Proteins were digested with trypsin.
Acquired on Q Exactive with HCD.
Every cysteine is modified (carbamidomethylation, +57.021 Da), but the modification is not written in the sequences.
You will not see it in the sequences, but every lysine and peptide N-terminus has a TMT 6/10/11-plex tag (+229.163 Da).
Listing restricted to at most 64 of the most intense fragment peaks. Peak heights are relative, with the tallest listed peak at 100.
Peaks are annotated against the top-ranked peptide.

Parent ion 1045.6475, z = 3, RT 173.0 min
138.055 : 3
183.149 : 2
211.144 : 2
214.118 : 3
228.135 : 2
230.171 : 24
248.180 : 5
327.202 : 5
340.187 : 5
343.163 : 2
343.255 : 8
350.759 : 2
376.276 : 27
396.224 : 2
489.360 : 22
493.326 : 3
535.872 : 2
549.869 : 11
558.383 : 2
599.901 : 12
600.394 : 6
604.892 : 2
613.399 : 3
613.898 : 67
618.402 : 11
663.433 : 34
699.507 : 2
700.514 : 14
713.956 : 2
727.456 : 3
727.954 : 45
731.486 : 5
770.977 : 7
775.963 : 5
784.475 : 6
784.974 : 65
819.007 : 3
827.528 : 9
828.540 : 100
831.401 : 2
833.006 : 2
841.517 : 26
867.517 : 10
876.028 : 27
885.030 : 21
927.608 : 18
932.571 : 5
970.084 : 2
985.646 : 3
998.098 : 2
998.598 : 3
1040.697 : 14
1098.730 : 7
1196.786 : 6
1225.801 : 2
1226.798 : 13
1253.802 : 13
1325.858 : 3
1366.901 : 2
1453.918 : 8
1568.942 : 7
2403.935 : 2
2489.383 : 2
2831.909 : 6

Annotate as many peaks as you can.
- 376.276: y1 +K
- 489.360: y2 +L
- 618.402: y3 +E
- 731.486: y4 +L
- 828.540: y5 +P
- 927.608: y6 +V
- 1040.697: y7 +L
- 1196.786: y9 +GV
- 1253.802: y10 +G
- 1453.918: y12 +SI
- 343.255: b1 +I
- 700.514: b2 +K
- 350.759: b2(2+)
- 985.646: b5 +PST
- 493.326: b5(2+)
- 1098.730: b6 +L
- 549.869: b6(2+)
- 1226.798: b7 +Q
- 613.898: b7(2+)
- 1325.858: b8 +V
- 663.433: b8(2+)
- 727.954: b9(2+) +E
- 1568.942: b10 +N
- 784.974: b10(2+)
- 841.517: b11(2+) +I
- 885.030: b12(2+) +S
- 970.084: b14(2+) +IG
- 998.598: b15(2+) +G
- 600.394: y3-H2O
- 604.892: b7-H2O(2+)
- 775.963: b10-H2O(2+)
- 833.006: b11-NH3(2+)
- 876.028: b12-H2O(2+)
- 932.571: b13-H2O(2+)
- 183.149: internal PL-CO
- 211.144: internal PL
- 214.118: internal GGV
- 228.135: internal QV
- 327.202: internal IGGV
- 340.187: internal PLE
- 343.163: internal VEN
- 230.171: intact tag

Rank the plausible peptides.
IKPSTLQVENISIGGVLVPLELK
Probability: 99%

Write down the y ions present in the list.
y1, y2, y3, y4, y5, y6, y7, y9, y10 and y12.

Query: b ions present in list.
b1, b2, b5, b6, b7, b8, b9, b10, b11, b12, b14 and b15.

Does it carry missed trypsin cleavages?
None present.